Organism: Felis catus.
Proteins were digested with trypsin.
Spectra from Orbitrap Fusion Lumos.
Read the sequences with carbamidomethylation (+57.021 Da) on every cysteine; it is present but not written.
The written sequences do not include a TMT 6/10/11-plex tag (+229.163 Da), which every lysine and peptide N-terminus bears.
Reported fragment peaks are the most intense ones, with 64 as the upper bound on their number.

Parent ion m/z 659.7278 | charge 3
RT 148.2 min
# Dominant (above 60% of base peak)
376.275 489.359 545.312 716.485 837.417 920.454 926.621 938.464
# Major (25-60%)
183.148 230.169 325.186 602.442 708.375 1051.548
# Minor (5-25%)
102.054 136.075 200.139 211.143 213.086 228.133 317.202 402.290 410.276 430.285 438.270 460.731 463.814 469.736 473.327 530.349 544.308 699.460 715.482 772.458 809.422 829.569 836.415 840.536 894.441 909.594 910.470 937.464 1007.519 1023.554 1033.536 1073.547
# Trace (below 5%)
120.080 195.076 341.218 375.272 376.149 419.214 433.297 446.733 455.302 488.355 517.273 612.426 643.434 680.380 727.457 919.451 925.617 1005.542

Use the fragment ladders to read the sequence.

With a charge of 3+, the precursor at m/z 659.7278 amounts to 1976.162 Da as a neutral molecule.

y ladder, starting at 19.018 for water plus a proton, read from the C-terminus:
y1 376.275: +357.257 = K(+229.16)
y2 489.359: +113.084 = L/I
y3 602.442: +113.083 = L/I
y4 716.485: +114.043 = N
y5 829.569: +113.084 = L/I
y6 926.621: +97.052 = P
Gap between the last y ion and the whole peptide (MH+): 1050.55 = a gap (residues unknown)

Reading from the N-terminal end, the b series starts at a proton (1.007):
b1 317.202: +316.195 = S with the terminal +229.16
b2 430.285: +113.083 = L/I
b3 545.312: +115.027 = D
b4 708.375: +163.063 = Y
b5 837.417: +129.042 = E
b6 938.464: +101.047 = T
b7 1051.548: +113.084 = L/I

The peptide comes out as SIDYETIPINLIK, calculated mass 1976.160 Da. The masses do not tell L from I, so that choice is not read from the ladders.

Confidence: 99%
Identified fragments:
y1: 376.275
y2: 489.359
y3: 602.442
y4: 716.485
y5: 829.569
y6: 926.621
y6 2+: 463.814
b1: 317.202
b2: 430.285
b3: 545.312
b4: 708.375
b5: 837.417
b6: 938.464
b7: 1051.548
y4-NH3: 699.460
y6-NH3: 909.594
y6-NH3 2+: 455.302
b6-H2O: 920.454
b7-H2O: 1033.536
a2: 402.290
a4: 680.380
a5: 809.422
a6: 910.470
a7: 1023.554
internal-IP-CO: 183.148
internal-IN-CO: 200.139
internal-IP: 211.143
internal-IN: 228.133
internal-PIN: 325.186
internal-INL: 341.218
internal-IPIN: 438.270
imm(E): 102.054
imm(Y): 136.075
whole tag: 230.169